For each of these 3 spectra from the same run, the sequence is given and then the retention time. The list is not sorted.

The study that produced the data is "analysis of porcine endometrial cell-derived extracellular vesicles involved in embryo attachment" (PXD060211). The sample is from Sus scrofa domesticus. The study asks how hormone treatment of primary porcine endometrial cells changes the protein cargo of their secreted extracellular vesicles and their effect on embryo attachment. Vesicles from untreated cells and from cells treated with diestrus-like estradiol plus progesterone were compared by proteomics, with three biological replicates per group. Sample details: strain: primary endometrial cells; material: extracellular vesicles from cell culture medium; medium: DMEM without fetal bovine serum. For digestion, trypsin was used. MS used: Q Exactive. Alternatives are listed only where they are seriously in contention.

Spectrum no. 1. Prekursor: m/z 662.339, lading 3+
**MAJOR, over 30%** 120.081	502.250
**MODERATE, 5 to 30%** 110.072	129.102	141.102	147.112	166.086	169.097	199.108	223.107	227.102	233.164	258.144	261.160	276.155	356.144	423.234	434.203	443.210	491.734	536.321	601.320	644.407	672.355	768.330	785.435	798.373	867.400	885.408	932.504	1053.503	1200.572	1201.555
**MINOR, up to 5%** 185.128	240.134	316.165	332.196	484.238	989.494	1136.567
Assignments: y4 (502.250); Imm-F (120.081); b10 (1053.503); y6 (672.355); PEE internal (356.144); y2 (276.155); b8 (885.408); y5 (601.320); PE internal (227.102); b8-H2O (867.400); y1-H2O (129.102); y2-H2O (258.144); y7 (785.435); b11 (1200.572); FL-CO internal (233.164); Imm-H (110.072); b5 (536.321); y8 (932.504); b2-H2O (169.097); b4 (423.234); y1 (147.112); PE-CO internal (199.108); b8-H2O^2+ (434.203); FL internal (261.160); b8^2+ (443.210); b7 (798.373); b9^2+ (491.734); LA internal (185.128); PAF internal (316.165); y4-H2O (484.238); b11-CH4SO (1136.567); AFL internal (332.196)
Putative IDs:
1) VSVHLM(ox)DSPAFLAVPEEK | 99%
Retention time: 66.1 min

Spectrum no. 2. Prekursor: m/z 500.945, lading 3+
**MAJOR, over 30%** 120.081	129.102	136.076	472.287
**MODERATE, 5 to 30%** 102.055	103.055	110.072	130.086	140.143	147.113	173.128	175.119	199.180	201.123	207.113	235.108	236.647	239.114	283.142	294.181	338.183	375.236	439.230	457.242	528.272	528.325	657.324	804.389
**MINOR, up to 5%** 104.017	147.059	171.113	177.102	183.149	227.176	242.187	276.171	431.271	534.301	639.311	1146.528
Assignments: Imm-F (120.081); y1-H2O (129.102); Imm-Y (136.076); a2 (199.180); y2 (294.181); y1 (147.113); y1-NH3 (130.086); Imm-E (102.055); y5 (657.324); y4 (528.272); y3 (457.242); AY-CO internal (207.113); y3-H2O (439.230); y6 (804.389); AY internal (235.108); b2 (227.176); y9 (1146.528); y5-H2O (639.311); IK internal (242.187); y2-H2O (276.171)
Putative IDs:
1) LIKVENFEAYFK | 90%
Retention time: 74.0 min

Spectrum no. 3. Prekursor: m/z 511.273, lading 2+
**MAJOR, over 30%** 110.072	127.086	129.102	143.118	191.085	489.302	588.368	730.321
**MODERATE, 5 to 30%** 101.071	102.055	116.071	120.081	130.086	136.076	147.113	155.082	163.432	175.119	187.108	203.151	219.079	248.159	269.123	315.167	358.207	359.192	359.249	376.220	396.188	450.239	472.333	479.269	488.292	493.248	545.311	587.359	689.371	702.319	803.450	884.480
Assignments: y1-H2O (129.102); a2 (191.085); y5 (588.368); y4 (489.302); y2 (248.159); b2 (219.079); y1 (147.113); y3-H2O (358.207); y7 (803.450); Imm-Q (101.071); y1-NH3 (130.086); y3 (376.220); b3-CH4SO (269.123); y3-NH3 (359.192); NTV internal (315.167); b2-CH4SO (155.082); precursor-CH4SO^2+ (479.269)
Putative IDs:
1) M(ox)ANTVIQTK | 99%
Retention time: 19.3 min